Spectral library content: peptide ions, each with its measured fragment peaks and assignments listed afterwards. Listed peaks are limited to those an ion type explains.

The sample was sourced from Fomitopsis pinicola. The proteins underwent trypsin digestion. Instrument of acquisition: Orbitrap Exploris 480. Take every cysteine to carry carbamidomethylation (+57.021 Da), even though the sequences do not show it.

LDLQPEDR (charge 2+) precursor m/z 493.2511
175.119 65 y1
201.124 37 a2
229.119 31 b2
290.148 19 y2
516.240 100 y4
644.297 11 y5
757.385 26 y6
872.419 28 y7
How sure: 99%

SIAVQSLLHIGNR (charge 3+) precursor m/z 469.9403
173.128 100 a2
175.119 8 y1
201.123 23 b2
346.186 15 y3
459.267 10 y4
510.786 16 y9-NH3++
596.329 23 y5
709.409 24 y6
909.531 27 y8
1037.581 10 y9
How sure: 99%